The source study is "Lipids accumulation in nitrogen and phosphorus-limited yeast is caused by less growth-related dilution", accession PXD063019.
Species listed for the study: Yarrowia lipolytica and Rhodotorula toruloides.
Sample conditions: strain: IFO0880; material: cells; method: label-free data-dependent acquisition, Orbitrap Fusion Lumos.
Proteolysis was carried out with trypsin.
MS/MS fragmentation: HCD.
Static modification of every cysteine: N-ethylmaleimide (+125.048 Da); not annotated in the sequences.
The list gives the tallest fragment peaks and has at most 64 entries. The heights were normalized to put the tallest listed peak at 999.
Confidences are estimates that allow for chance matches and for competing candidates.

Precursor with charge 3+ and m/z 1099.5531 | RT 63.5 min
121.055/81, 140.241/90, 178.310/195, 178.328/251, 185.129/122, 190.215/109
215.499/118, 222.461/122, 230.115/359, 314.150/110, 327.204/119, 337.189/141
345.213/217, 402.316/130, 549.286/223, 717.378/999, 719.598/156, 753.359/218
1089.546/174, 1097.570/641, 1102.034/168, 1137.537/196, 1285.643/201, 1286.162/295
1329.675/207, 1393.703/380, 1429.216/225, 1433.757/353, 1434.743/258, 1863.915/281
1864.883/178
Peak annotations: {"345.213": "y3", "1097.570": "y10", "549.286": "y10^2", "1433.757": "y14", "717.378": "y14^2", "1285.643": "y25^2", "185.129": "b2", "327.204": "b4", "1863.915": "b20", "337.189": "int AAPP"}
Suggested sequence: LAAANAGASPYPAHPFGQAAPPAAPPQPAFDPTK
Conf.: tentative, 60%